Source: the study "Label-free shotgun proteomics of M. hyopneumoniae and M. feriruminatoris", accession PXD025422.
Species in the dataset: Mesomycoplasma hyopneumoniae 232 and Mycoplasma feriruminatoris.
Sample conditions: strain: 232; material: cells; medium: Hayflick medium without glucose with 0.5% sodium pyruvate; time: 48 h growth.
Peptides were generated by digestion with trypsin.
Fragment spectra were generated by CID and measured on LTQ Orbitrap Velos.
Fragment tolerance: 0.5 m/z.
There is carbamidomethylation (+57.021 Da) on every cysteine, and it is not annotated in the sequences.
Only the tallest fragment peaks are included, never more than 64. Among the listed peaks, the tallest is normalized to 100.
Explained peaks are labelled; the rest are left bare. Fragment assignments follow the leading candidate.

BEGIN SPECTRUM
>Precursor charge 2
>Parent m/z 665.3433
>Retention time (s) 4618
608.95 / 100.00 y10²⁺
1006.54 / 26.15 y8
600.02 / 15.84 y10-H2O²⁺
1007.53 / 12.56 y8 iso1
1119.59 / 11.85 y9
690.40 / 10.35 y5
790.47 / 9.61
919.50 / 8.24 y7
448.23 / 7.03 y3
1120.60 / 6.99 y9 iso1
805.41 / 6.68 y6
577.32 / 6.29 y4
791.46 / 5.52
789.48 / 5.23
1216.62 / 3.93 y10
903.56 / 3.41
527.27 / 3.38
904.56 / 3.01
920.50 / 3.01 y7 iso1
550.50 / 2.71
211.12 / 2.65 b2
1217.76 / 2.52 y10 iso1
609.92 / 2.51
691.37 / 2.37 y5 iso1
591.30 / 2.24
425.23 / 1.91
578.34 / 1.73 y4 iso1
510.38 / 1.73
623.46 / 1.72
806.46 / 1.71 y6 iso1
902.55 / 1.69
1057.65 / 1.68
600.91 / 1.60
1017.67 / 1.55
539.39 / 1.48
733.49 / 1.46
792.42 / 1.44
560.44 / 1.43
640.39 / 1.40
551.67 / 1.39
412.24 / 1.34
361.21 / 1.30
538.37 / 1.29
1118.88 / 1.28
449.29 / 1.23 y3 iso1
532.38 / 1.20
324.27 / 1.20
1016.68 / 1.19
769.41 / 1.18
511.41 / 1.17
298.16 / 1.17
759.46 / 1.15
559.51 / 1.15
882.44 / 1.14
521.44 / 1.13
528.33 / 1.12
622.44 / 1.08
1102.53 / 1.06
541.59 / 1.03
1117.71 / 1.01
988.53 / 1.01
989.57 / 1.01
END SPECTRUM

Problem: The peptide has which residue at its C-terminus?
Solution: Arginine, written R.

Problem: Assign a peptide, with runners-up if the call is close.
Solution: IPLSNDLESWR (secure, 99%)

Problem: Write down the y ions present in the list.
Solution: y3, y4, y5, y6, y7, y8, y9 and y10.